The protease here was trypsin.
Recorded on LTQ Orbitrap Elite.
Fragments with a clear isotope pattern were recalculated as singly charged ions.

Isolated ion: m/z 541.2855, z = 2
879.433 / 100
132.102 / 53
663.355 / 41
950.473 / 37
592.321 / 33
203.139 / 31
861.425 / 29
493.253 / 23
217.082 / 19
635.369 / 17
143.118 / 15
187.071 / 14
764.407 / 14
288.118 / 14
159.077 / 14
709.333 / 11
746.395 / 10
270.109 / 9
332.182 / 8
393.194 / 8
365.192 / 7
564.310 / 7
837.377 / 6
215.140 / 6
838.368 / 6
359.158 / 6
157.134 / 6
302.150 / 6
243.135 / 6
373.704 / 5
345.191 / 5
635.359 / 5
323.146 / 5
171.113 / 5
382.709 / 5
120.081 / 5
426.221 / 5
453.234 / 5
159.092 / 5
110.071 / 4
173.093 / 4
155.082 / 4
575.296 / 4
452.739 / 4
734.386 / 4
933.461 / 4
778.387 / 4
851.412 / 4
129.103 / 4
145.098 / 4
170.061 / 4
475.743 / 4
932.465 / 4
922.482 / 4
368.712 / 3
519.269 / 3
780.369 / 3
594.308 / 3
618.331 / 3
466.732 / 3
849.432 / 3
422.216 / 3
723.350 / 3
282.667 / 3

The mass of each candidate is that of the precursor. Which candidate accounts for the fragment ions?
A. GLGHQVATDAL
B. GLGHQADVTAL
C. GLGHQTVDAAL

A
Per candidate, the matched b and y ions number 13 for A, 9 for B and 9 for C.

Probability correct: 0.99
Fragment matches:
mz,ion
110.071,H immonium
132.102,y1
143.118,a2
145.098,int AT-CO
155.082,int AT-H2O
159.077,int DA-CO
171.113,b2
173.093,int AT
187.071,int DA
203.139,y2
217.082,int TD
270.109,int ATD-H2O
288.118,int ATD
323.146,int GHQ
332.182,b7++
359.158,int ATDA
365.192,b4
373.704,b8-H2O++
382.709,b8++
422.216,int GHQV
466.732,b10-H2O++
475.743,b10++
493.253,b5
575.296,b6-NH3
592.321,b6
635.359,a7
663.355,b7
746.395,b8-H2O
764.407,b8
861.425,b9-H2O
879.433,b9
922.482,a10
932.465,b10-H2O
933.461,b10-H2O iso1
950.473,b10